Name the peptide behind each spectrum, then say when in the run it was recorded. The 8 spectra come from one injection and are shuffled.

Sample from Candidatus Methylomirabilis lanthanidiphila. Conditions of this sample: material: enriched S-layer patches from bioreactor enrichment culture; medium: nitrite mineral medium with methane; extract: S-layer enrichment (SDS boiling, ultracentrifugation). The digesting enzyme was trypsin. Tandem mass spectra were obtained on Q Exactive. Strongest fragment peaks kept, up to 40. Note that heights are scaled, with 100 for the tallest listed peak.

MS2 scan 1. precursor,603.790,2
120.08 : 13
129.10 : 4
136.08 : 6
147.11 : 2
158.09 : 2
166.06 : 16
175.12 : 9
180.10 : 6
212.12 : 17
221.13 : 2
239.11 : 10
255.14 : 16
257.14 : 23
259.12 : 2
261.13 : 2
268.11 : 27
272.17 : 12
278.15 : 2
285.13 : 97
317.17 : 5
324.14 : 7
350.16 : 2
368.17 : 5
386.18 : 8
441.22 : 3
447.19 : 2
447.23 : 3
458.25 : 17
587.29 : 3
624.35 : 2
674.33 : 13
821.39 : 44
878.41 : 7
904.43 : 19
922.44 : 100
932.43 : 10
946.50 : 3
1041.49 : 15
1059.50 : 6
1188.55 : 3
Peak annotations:
| m/z | ion |
|---|---|
| 175.12 | y(1) |
| 272.17 | y(2) |
| 458.25 | y(3) |
| 587.29 | y(4) |
| 674.33 | y(5) |
| 821.39 | y(6) |
| 922.44 | y(7) |
| 1059.50 | y(8) |
| 285.13 | b(2) |
| 386.18 | b(3) |
| 158.09 | y(1)-NH3 |
| 255.14 | y(2)-NH3 |
| 441.22 | y(3)-NH3 |
| 904.43 | y(7)-H2O |
| 1041.49 | y(8)-H2O |
| 368.17 | b(3)-H2O |
| 257.14 | a(2) |
| 239.11 | int(HT) |
Assignment: FHTFSEWPR (confidence 0.99)
Eluted at 41.6 min

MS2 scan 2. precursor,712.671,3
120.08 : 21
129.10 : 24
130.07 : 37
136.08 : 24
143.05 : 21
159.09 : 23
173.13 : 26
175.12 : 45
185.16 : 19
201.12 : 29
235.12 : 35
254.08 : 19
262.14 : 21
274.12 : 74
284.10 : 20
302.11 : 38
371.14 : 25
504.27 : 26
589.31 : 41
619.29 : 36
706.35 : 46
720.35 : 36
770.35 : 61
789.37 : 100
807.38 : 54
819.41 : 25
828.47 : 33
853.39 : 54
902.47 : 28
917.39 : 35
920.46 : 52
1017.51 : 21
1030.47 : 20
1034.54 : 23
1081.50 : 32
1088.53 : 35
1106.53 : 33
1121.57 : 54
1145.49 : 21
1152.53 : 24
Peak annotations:
| m/z | ion |
|---|---|
| 175.12 | y(1) |
| 770.35 | y(6) |
| 917.39 | y(7) |
| 1030.47 | y(8) |
| 1145.49 | y(9) |
| 235.12 | b(2) |
| 589.31 | b(6) |
| 720.35 | b(7) |
| 807.38 | b(8) |
| 920.46 | b(9) |
| 1106.53 | b(11) |
| 706.35 | y(6)-CH4SO |
| 853.39 | y(7)-CH4SO |
| 1081.50 | y(9)-CH4SO |
| 1152.53 | y(10)-CH4SO |
| 789.37 | b(8)-H2O |
| 1088.53 | b(11)-H2O |
| 173.13 | int(SI-CO) |
| 201.12 | int(SI) |
| 136.08 | immonium Y |
Assignment: HPSGPLMSIADLM(ox)GM(ox)EYVR (confidence 0.99)
Eluted at 65.0 min

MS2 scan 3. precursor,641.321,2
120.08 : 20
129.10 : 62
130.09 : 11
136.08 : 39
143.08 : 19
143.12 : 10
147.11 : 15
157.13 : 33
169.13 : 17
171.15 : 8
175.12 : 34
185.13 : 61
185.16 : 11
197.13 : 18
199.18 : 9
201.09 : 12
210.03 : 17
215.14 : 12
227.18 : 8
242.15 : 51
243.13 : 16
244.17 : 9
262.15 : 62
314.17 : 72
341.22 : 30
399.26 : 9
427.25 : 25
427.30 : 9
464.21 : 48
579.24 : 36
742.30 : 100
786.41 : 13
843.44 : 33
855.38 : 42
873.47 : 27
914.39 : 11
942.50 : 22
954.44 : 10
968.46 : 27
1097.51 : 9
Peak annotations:
| m/z | ion |
|---|---|
| 175.12 | y(1) |
| 262.15 | y(2) |
| 464.21 | y(4) |
| 579.24 | y(5) |
| 742.30 | y(6) |
| 855.38 | y(7) |
| 968.46 | y(8) |
| 1097.51 | y(9) |
| 185.13 | b(2) |
| 314.17 | b(3) |
| 427.25 | b(4) |
| 157.13 | a(2) |
| 399.26 | a(4) |
| 199.18 | int(LI-CO) |
| 201.09 | int(AE) |
| 215.14 | int(EL-CO) |
| 227.18 | int(LI) |
| 243.13 | int(EL) |
| 136.08 | immonium Y |
Assignment: LAELIYDSDSR (confidence 0.99)
Eluted at 36.2 min

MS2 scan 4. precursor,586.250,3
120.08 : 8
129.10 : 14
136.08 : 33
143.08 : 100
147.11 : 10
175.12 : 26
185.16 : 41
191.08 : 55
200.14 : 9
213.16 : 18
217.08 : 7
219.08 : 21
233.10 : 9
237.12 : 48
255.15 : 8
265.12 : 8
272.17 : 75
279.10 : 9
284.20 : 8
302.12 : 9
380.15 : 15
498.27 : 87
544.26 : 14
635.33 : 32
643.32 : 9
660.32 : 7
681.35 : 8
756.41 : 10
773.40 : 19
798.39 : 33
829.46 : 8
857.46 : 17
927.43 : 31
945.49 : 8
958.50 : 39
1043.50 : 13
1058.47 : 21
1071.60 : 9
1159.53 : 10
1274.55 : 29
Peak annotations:
| m/z | ion |
|---|---|
| 175.12 | y(1) |
| 272.17 | y(2) |
| 498.27 | y(4) |
| 635.33 | y(5) |
| 798.39 | y(6) |
| 927.43 | y(7) |
| 1058.47 | y(8) |
| 1159.53 | y(9) |
| 1274.55 | y(10) |
| 219.08 | b(2) |
| 255.15 | y(2)-NH3 |
| 302.12 | b(3)-H2O |
| 191.08 | a(2) |
| 217.08 | int(DT) |
| 233.10 | int(MT) |
| 237.12 | int(TY-CO) |
| 265.12 | int(TY) |
| 279.10 | int(YD) |
| 380.15 | int(TYD) |
| 136.08 | immonium Y |
Assignment: SMTYDTMEYHPEPR (confidence 0.99)
Eluted at 33.4 min

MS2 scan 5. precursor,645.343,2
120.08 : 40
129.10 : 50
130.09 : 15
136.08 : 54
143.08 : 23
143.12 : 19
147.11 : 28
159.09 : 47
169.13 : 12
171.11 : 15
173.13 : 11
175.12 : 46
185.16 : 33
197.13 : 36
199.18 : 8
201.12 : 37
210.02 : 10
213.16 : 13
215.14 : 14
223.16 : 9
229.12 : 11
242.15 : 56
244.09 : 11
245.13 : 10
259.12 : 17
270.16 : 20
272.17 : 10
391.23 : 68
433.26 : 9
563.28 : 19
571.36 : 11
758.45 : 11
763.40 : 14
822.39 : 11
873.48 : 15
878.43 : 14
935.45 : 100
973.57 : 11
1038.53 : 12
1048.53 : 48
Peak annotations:
| m/z | ion |
|---|---|
| 147.11 | y(1) |
| 391.23 | y(3) |
| 563.28 | y(5) |
| 763.40 | y(7) |
| 878.43 | y(8) |
| 935.45 | y(9) |
| 1048.53 | y(10) |
| 143.08 | b(2) |
| 242.15 | b(3) |
| 129.10 | y(1)-H2O |
| 130.09 | y(1)-NH3 |
| 143.12 | int(AV-CO) |
| 171.11 | int(AV) |
| 173.13 | int(TV-CO) |
| 185.16 | int(VI-CO) |
| 201.12 | int(TV) |
| 213.16 | int(VI) |
| 245.13 | int(PF) |
Assignment: AAVIGDTVGDPFK (confidence 0.99)
Eluted at 48.4 min

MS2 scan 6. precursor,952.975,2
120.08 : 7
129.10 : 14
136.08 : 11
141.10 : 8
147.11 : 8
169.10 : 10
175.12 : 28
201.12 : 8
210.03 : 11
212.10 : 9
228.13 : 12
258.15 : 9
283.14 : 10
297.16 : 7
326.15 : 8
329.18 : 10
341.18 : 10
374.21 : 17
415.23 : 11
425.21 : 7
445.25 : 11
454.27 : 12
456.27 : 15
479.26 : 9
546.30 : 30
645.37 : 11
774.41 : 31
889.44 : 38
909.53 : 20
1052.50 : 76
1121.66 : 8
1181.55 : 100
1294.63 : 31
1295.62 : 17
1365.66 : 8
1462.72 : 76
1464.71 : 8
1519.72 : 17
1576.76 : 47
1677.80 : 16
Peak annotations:
| m/z | ion |
|---|---|
| 175.12 | y(1) |
| 374.21 | y(3) |
| 445.25 | y(4) |
| 546.30 | y(5) |
| 645.37 | y(6) |
| 774.41 | y(7) |
| 889.44 | y(8) |
| 1052.50 | y(9) |
| 1181.55 | y(10) |
| 1294.63 | y(11) |
| 1365.66 | y(12) |
| 1462.72 | y(13) |
| 1576.76 | y(15) |
| 1677.80 | y(16) |
| 228.13 | b(3) |
| 329.18 | b(4) |
| 425.21 | b(6)-H2O |
| 141.10 | int(PA-CO) |
| 169.10 | int(PA) |
| 201.12 | int(VT) |
| 212.10 | int(GGP) |
| 258.15 | int(GVT) |
| 283.14 | int(GGPA) |
| 136.08 | immonium Y |
Assignment: AGVTGGPALEYDEVTAAQR (confidence 0.99)
Eluted at 47.5 min

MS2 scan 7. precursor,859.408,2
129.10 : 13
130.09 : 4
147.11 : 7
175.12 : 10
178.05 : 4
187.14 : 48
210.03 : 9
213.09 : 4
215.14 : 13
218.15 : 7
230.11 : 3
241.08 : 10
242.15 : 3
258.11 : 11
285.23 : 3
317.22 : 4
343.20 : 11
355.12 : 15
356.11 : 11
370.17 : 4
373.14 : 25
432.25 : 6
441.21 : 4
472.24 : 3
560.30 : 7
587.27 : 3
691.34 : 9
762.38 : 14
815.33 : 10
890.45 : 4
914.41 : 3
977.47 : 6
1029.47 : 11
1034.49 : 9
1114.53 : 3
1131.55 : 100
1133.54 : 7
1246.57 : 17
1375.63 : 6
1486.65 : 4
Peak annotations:
| m/z | ion |
|---|---|
| 147.11 | y(1) |
| 218.15 | y(2) |
| 317.22 | y(3) |
| 432.25 | y(4) |
| 560.30 | y(5) |
| 691.34 | y(6) |
| 762.38 | y(7) |
| 890.45 | y(8) |
| 977.47 | y(9) |
| 1034.49 | y(10) |
| 1131.55 | y(11) |
| 1246.57 | y(12) |
| 1375.63 | y(13) |
| 215.14 | b(2) |
| 343.20 | b(3) |
| 472.24 | b(4) |
| 587.27 | b(5) |
| 129.10 | y(1)-H2O |
| 130.09 | y(1)-NH3 |
| 1114.53 | y(11)-NH3 |
| 1486.65 | y(14)-NH3 |
| 187.14 | a(2) |
| 213.09 | int(DP) |
| 230.11 | int(QE-CO) |
| 242.15 | int(IQ) |
| 258.11 | int(QE) |
| 355.12 | int(QED-H2O) |
| 370.17 | int(PGSQ) |
| 373.14 | int(QED) |
| 441.21 | int(PGSQA) |
Assignment: TIQEDPGSQAMQDVAK (confidence 0.99)
Eluted at 35.0 min

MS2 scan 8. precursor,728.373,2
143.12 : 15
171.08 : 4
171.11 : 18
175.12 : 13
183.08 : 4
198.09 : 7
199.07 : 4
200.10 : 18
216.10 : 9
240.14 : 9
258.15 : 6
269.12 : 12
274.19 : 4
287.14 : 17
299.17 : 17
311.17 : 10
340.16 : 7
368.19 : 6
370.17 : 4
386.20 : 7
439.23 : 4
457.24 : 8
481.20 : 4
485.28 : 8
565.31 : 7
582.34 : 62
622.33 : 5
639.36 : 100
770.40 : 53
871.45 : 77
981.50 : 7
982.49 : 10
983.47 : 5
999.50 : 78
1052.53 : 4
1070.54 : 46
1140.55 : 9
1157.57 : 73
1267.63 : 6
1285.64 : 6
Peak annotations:
| m/z | ion |
|---|---|
| 175.12 | y(1) |
| 274.19 | y(2) |
| 485.28 | y(4) |
| 582.34 | y(5) |
| 639.36 | y(6) |
| 770.40 | y(7) |
| 871.45 | y(8) |
| 999.50 | y(9) |
| 1070.54 | y(10) |
| 1157.57 | y(11) |
| 1285.64 | y(12) |
| 171.11 | b(2) |
| 299.17 | b(3) |
| 386.20 | b(4) |
| 457.24 | b(5) |
| 565.31 | y(5)-NH3 |
| 622.33 | y(6)-NH3 |
| 981.50 | y(9)-H2O |
| 1052.53 | y(10)-H2O |
| 1140.55 | y(11)-NH3 |
| 1267.63 | y(12)-H2O |
| 368.19 | b(4)-H2O |
| 439.23 | b(5)-H2O |
| 143.12 | a(2) |
| 198.09 | int(QS-H2O) |
| 200.10 | int(AQ) |
| 216.10 | int(QS) |
| 269.12 | int(AQS-H2O) |
| 287.14 | int(AQS) |
| 311.17 | int(PNV) |
Assignment: VAQSAQTMGPPNVR (confidence 0.99)
Eluted at 20.3 min